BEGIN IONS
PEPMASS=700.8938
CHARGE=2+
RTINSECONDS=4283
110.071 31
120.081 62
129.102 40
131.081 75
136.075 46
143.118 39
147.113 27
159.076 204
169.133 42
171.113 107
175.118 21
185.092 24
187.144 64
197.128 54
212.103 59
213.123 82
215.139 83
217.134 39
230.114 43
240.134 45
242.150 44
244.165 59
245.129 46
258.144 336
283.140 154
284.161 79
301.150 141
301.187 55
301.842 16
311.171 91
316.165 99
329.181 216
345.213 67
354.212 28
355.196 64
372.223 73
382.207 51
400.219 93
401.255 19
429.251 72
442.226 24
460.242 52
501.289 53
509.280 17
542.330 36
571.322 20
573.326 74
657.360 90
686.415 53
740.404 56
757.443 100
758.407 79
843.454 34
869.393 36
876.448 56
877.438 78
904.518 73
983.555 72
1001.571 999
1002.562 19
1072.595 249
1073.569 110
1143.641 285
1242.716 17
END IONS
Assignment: SAVAAPFALLDTPK (near certain)
Modifications: none | Calculated monoisotopic mass: 1399.7711 Da | Error: +1.4 ppm | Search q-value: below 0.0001 | Source protein: Uncharacterized protein (SMACR_02671, A0A8S9A356) | Species: Sordaria macrospora | Observed mass: 1399.773 Da
Ion assignments:
- 120.081: imm F
- 129.102: y1-H2O
- 131.081: a2
- 143.118: AV-CO internal
- 147.113: y1
- 159.076: b2
- 171.113: AV internal
- 217.134: PF-CO internal
- 240.134: b3-H2O
- 242.150: AVA internal
- 244.165: y2
- 245.129: PF internal
- 258.144: b3
- 301.187: a4
- 311.171: b4-H2O
- 316.165: APF internal
- 329.181: b4
- 345.213: y3
- 372.223: a5
- 382.207: b5-H2O
- 400.219: b5
- 429.251: PFAL internal
- 442.226: y4-H2O
- 460.242: y4
- 501.289: y9 2+
- 542.330: PFALL internal
- 573.326: y5
- 657.360: PFALLD internal
- 686.415: y6
- 740.404: y7-NH3
- 757.443: y7
- 904.518: y8
- 983.555: y9-H2O
- 1001.571: y9
- 1072.595: y10
- 1143.641: y11
- 1242.716: y12

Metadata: Biological source: Sordaria macrospora. Mycelium ground in liquid nitrogen, buffer extraction, ethanol precipitation, trypsin or GluC digestion; fractionated peptides on Ultimate 3000 nanoLC with Q Exactive HF, or unfractionated on Orbitrap Fusion Lumos for label-free quantification and PRM; PEAKS searches. The peptides come from proteins digested with trypsin.